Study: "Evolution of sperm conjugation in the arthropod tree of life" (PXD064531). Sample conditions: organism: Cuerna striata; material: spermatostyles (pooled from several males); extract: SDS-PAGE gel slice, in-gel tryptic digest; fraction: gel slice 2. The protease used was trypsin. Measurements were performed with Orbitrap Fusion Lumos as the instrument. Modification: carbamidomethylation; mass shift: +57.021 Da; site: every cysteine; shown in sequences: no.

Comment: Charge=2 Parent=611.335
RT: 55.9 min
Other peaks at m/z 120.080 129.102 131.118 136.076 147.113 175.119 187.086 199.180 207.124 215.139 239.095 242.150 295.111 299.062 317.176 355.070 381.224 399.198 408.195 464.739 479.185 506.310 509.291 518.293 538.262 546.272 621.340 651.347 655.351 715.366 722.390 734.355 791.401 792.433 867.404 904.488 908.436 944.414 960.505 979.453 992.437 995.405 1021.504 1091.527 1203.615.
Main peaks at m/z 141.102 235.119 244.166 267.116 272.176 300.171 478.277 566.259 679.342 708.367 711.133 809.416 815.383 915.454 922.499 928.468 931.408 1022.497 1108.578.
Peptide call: IWITTEPHPK (99%)
Mods: none
Chemical formula: C58H88N14O15
Calculated mass: 1220.6554 Da
Intensity explained: 52%
Backbone bonds with an ion: 8 of 9
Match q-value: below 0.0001
Precursor neutral mass: 1220.655 Da
Residues the ladder does not order: T5-E6
Ions assigned: y1 (147.113); y2 (244.166); y3 (381.224); y4 (478.277); y6 (708.367); y7 (809.416); y8 (922.499); y9 (1108.578); b2 (300.171); y1-H2O (129.102); y7-H2O (791.401); y8-H2O (904.488); a2 (272.176); int PH-CO (207.124); int IT (215.139); int PH (235.119)
Likely also present: MYLCHELTR [z=2] - y1 (175.119); b2 (295.111); b3 (408.195); y4 (518.293); y5 (655.351); y6 (815.383); y7 (928.468); y8 (1091.527)